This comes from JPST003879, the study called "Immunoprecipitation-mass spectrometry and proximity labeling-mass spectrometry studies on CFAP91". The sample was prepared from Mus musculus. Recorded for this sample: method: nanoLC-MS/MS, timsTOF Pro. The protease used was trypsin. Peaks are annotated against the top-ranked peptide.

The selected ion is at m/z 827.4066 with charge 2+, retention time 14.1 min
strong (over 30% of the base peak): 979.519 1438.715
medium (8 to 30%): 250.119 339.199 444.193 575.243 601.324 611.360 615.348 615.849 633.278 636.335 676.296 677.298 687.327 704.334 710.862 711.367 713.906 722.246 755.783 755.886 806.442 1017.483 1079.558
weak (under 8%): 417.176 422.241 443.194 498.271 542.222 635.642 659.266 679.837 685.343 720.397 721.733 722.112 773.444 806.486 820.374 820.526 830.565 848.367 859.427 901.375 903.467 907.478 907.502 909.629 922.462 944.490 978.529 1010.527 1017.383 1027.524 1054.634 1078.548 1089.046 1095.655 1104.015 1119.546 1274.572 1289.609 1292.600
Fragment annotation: 422.24 y4; 636.34 y6; 806.44 y8; 907.48 y9; 978.53 y10; 1079.56 y11; 1438.72 y14; 575.24 b5; 676.30 b6; 848.37 b8; 1289.61 b13; 710.86 y14-H2O++; 711.37 y14-H2O++ iso1
Leading candidate: [Carbamidomethyl]-SAPDFTATAVVDGAFK - more likely than not
Observed mass: 1652.799 Da